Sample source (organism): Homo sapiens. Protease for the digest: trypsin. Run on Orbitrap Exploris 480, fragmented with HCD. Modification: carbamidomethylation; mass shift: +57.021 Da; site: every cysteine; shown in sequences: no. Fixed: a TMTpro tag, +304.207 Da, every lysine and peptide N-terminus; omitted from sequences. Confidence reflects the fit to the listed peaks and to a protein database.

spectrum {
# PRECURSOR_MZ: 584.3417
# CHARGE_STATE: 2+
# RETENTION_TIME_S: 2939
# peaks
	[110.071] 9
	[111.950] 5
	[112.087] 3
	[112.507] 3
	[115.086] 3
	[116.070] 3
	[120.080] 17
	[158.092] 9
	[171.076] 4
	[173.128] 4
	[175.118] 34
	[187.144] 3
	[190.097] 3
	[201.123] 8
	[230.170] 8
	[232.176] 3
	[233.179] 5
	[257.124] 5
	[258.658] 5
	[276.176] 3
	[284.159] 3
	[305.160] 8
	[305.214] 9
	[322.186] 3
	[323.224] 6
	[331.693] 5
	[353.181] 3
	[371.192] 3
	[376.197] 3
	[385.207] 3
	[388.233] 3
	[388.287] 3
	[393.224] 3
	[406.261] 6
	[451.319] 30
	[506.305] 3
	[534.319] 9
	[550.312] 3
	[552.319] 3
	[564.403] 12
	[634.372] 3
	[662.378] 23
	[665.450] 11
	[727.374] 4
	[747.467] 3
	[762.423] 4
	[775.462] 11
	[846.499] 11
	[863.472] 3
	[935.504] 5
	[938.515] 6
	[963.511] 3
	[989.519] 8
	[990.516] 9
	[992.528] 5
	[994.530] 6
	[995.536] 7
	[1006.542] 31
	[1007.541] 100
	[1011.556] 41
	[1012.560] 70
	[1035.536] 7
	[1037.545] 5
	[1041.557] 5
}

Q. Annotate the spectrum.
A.
* 112.087 = R-NH3 immonium
* 120.080 = F immonium
* 158.092 = y1-NH3
* 175.118 = y1
* 305.160 = y2-NH3
* 305.214 = tag ion
* 322.186 = y2
* 376.197 = y3-NH3
* 393.224 = y3
* 406.261 = b1
* 506.305 = y4
* 534.319 = b2
* 662.378 = b3
* 747.467 = a4
* 762.423 = y6
* 775.462 = b4
* 846.499 = b5

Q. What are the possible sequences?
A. TQQLAFR
Assignment confidence: 99%